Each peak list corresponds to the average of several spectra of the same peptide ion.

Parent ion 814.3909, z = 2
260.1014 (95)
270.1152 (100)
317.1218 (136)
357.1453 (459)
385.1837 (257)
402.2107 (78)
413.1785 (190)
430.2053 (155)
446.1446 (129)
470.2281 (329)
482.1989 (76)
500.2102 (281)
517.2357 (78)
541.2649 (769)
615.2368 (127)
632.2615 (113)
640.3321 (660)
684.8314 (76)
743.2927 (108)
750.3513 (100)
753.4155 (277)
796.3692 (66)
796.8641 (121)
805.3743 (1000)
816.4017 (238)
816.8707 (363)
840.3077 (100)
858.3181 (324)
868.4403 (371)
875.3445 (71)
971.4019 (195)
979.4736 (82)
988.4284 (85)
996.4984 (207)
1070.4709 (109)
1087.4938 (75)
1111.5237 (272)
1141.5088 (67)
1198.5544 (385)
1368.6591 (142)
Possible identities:
1. QMGLSDQDIVALSGGH [confident, 99%]
PTMs: none
Chemical formula: C67H110N20O25S
Explained intensity: 86%
Cleavages seen: 13 of 15
Fragment annotation: y3 at 270.1152, y4 at 357.1453, y5 at 470.2281, y6 at 541.2649, y7 at 640.3321, y8 at 753.4155, y9 at 868.4403, y10 at 996.4984, y11 at 1111.5237, y12 at 1198.5544, y14 at 1368.6591, y14++ at 684.8314, y15++ at 750.3513, b2 at 260.1014, b3 at 317.1218, b4 at 430.2053, b5 at 517.2357, b6 at 632.2615, b8 at 875.3445, b9 at 988.4284, b10 at 1087.4938, y10-NH3 at 979.4736, b4-NH3 at 413.1785, b5-NH3 at 500.2102, b6-NH3 at 615.2368, b7-NH3 at 743.2927, b8-NH3 at 858.3181, b9-NH3 at 971.4019, b10-NH3 at 1070.4709, b11-NH3 at 1141.5088, a4 at 402.2107, p-H2O++ at 805.3743, int. SDQD at 446.1446

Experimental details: The biological material was derived from Zea mays. Spectra were acquired by CID fragmentation.